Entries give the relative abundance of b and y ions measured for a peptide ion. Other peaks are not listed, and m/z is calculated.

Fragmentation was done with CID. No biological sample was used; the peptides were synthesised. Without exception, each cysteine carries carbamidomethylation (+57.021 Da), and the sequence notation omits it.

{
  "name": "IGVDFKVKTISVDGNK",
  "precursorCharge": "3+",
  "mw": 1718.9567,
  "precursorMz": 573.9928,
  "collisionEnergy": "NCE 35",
  "ions": [[171.113,2.0,"b2"],[261.156,1.0,"y2"],[270.181,3.0,"b3"],[318.177,11.0,"y3"],[366.698,1.0,"y7²⁺"],[385.208,6.0,"b4"],[417.222,3.0,"y8²⁺"],[433.204,6.0,"y4"],[444.271,13.0,"b8²⁺"],[481.269,7.0,"y9²⁺"],[494.795,14.0,"b9²⁺"],[530.803,15.0,"y10²⁺"],[532.277,11.0,"b5"],[551.337,15.0,"b10²⁺"],[594.853,4.0,"b11²⁺"],[619.305,34.0,"y6"],[644.387,4.0,"b12²⁺"],[660.372,7.0,"b6"],[668.385,25.0,"y12²⁺"],[701.901,23.0,"b13²⁺"],[725.899,49.0,"y13²⁺"],[730.411,6.0,"b14²⁺"],[732.389,14.0,"y7"],[759.440,9.0,"b7"],[775.433,37.0,"y14²⁺"],[787.433,13.0,"b15²⁺"],[803.944,100.0,"y15²⁺"],[833.436,16.0,"y8"],[887.535,10.0,"b8"],[961.531,3.0,"y9"],[988.583,3.0,"b9"],[1060.600,2.0,"y10"]]
}

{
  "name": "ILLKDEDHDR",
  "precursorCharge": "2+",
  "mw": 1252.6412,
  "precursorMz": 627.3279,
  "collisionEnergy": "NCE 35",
  "ions": [[175.119,1.0,"y1"],[227.175,21.0,"b2"],[290.146,6.0,"y2"],[340.259,7.0,"b3"],[356.716,4.0,"b6²⁺"],[393.654,2.0,"y6²⁺"],[427.205,73.0,"y3"],[457.702,14.0,"y7²⁺"],[468.354,5.0,"b4"],[482.759,3.0,"b8²⁺"],[514.244,100.0,"y8²⁺"],[540.272,4.0,"b9²⁺"],[542.232,18.0,"y4"],[570.786,34.0,"y9²⁺"],[583.381,24.0,"b5"],[671.274,30.0,"y5"],[712.424,13.0,"b6"],[786.301,82.0,"y6"],[827.451,61.0,"b7"],[914.396,44.0,"y7"],[964.510,6.0,"b8"],[1027.480,25.0,"y8"],[1079.537,28.0,"b9"]]
}

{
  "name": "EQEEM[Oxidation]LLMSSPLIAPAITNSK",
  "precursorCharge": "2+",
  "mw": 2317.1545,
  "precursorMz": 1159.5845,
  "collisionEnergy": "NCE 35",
  "ions": [[348.188,1.0,"y3"],[449.235,11.0,"y4"],[562.320,4.0,"y5"],[633.357,2.0,"y6"],[730.409,74.0,"y7"],[776.313,3.0,"b6"],[801.446,100.0,"y8"],[889.397,13.0,"b7"],[914.531,14.0,"y9"],[966.513,1.0,"y18²⁺"],[1020.438,19.0,"b8"],[1027.615,3.0,"y10"],[1107.470,14.0,"b9"],[1124.667,62.0,"y11"],[1194.502,13.0,"b10"],[1211.699,34.0,"y12"],[1298.731,41.0,"y13"],[1404.639,5.0,"b12"],[1429.772,37.0,"y14"],[1517.723,33.0,"b13"],[1542.856,11.0,"y15"],[1588.760,29.0,"b14"],[1655.940,3.0,"y16"],[1685.812,1.0,"b15"],[1756.850,2.0,"b16"],[1802.975,1.0,"y17"],[1869.934,6.0,"b17"]]
}

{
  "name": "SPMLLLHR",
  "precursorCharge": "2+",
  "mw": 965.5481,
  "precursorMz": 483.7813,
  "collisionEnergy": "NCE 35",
  "ions": [[175.119,16.0,"y1"],[185.092,7.0,"b2"],[269.677,1.0,"y4²⁺"],[312.178,34.0,"y2"],[316.133,15.0,"b3"],[326.219,3.0,"y5²⁺"],[391.739,42.0,"y6²⁺"],[425.262,69.0,"y3"],[429.217,29.0,"b4"],[440.265,62.0,"y7²⁺"],[538.346,100.0,"y4"],[542.301,24.0,"b5"],[651.430,64.0,"y5"],[655.385,14.0,"b6"],[782.471,36.0,"y6"],[792.444,15.0,"b7"]]
}

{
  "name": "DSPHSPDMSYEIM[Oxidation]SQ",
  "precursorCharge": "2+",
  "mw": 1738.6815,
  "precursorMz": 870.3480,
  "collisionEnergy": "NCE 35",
  "ions": [[300.119,1.0,"b3"],[381.144,26.0,"y3"],[437.178,4.0,"b4"],[477.685,3.0,"b9²⁺"],[494.228,20.0,"y4"],[524.210,13.0,"b5"],[559.216,1.0,"b10²⁺"],[621.263,3.0,"b6"],[623.271,17.0,"y5"],[680.280,10.0,"b12²⁺"],[720.792,2.0,"y12²⁺"],[736.290,21.0,"b7"],[753.797,39.0,"b13²⁺"],[769.319,83.0,"y13²⁺"],[786.334,21.0,"y6"],[797.313,62.0,"b14²⁺"],[812.835,38.0,"y14²⁺"],[954.362,29.0,"b9"],[1004.406,13.0,"y8"],[1117.426,42.0,"b10"],[1119.433,5.0,"y9"],[1216.486,12.0,"y10"],[1246.468,54.0,"b11"],[1303.518,5.0,"y11"],[1359.552,100.0,"b12"],[1506.588,61.0,"b13"],[1537.630,1.0,"y13"],[1593.620,17.0,"b14"]]
}

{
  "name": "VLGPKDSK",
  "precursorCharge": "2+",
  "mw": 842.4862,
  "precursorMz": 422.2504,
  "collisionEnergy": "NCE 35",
  "ions": [[147.113,5.0,"y1"],[213.160,8.0,"b2"],[234.145,61.0,"y2"],[270.181,1.0,"b3"],[305.682,6.0,"b6²⁺"],[316.174,7.0,"y6²⁺"],[349.172,2.0,"y3"],[367.234,1.0,"b4"],[372.716,9.0,"y7²⁺"],[495.329,3.0,"b5"],[574.320,3.0,"y5"],[610.356,100.0,"b6"],[631.341,23.0,"y6"],[697.388,4.0,"b7"]]
}

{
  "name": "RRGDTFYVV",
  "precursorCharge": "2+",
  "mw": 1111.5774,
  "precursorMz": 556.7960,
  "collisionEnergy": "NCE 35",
  "ions": [[217.155,5.0,"y2"],[243.133,22.0,"b4²⁺"],[293.656,7.0,"b5²⁺"],[313.210,32.0,"b2"],[367.191,16.0,"b6²⁺"],[370.231,2.0,"b3"],[380.218,3.0,"y3"],[448.722,80.0,"b7²⁺"],[485.258,27.0,"b4"],[498.257,100.0,"b8²⁺"],[527.286,3.0,"y4"],[628.334,3.0,"y5"],[733.374,2.0,"b6"],[896.437,7.0,"b7"],[995.506,1.0,"b8"]]
}

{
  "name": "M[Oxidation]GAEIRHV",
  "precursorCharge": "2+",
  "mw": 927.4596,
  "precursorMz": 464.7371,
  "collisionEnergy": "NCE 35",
  "ions": [[205.064,33.0,"b2"],[255.145,13.0,"y2"],[262.669,1.0,"y4²⁺"],[276.101,22.0,"b3"],[327.190,5.0,"y5²⁺"],[337.668,2.0,"b6²⁺"],[362.709,17.0,"y6²⁺"],[391.219,5.0,"y7²⁺"],[405.144,26.0,"b4"],[406.198,100.0,"b7²⁺"],[411.246,39.0,"y3"],[518.228,7.0,"b5"],[524.330,43.0,"y4"],[653.373,58.0,"y5"],[674.329,16.0,"b6"],[724.410,17.0,"y6"],[781.432,12.0,"y7"],[811.388,11.0,"b7"]]
}